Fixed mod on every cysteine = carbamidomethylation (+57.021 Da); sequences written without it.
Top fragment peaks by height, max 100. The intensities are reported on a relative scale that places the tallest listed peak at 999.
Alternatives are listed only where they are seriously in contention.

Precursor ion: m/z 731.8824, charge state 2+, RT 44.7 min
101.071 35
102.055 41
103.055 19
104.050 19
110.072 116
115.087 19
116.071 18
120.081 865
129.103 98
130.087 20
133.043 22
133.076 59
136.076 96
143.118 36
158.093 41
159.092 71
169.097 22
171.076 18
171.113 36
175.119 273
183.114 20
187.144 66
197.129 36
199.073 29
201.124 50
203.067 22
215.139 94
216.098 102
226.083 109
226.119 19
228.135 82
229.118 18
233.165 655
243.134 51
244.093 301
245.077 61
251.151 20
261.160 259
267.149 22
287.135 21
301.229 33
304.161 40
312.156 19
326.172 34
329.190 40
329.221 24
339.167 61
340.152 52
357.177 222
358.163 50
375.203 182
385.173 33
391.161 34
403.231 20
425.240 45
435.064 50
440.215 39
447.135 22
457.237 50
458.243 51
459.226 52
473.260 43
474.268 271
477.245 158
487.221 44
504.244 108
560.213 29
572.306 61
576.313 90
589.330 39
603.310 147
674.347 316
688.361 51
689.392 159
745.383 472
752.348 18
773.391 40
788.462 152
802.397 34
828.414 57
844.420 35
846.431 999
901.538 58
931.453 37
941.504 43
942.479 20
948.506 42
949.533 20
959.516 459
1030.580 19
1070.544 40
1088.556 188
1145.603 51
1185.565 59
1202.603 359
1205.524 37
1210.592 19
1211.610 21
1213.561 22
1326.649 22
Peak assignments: 175.12 [y1+]; 304.16 [y2+]; 474.27 [y4+]; 603.31 [y5+]; 674.35 [y6+]; 745.38 [y7+]; 846.43 [y8+]; 959.52 [y9+]; 1088.56 [y10+]; 1202.60 [y11+]; 261.16 [b2+]; 375.20 [b3+]; 504.24 [b4+]; 158.09 [y1-NH3+]; 287.14 [y2-NH3+]; 457.24 [y4-NH3+]; 828.41 [y8-H2O+]; 941.50 [y9-H2O+]; 1070.54 [y10-H2O+]; 1185.57 [y11-NH3+]; 487.22 [b4-NH3+]; 233.17 [a2+]; 143.12 [int. GL-CO]; 171.11 [int. GL]; 187.14 [int. LT-CO]; 197.13 [int. LT-H2O]; 215.14 [int. LT]; 216.10 [int. NE-CO]; 226.08 [int. NE-H2O]; 228.14 [int. LN]; 243.13 [int. EL]; 244.09 [int. NE]; 339.17 [int. LNE-H2O]; 357.18 [int. LNE]; 102.06 [Imm-E]; 120.08 [Imm-F]
Possible sequences:
* FLNELTAAEGLER (prob. 99%)
Error: +2.7 ppm | Bonds covered: 10 of 12 | Precursor neutral mass: 1461.750 Da | Order taken from the database: F1-L2, G10-L11

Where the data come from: The digesting enzyme was trypsin. Tandem mass spectra were obtained on Q Exactive HF by means of HCD fragmentation.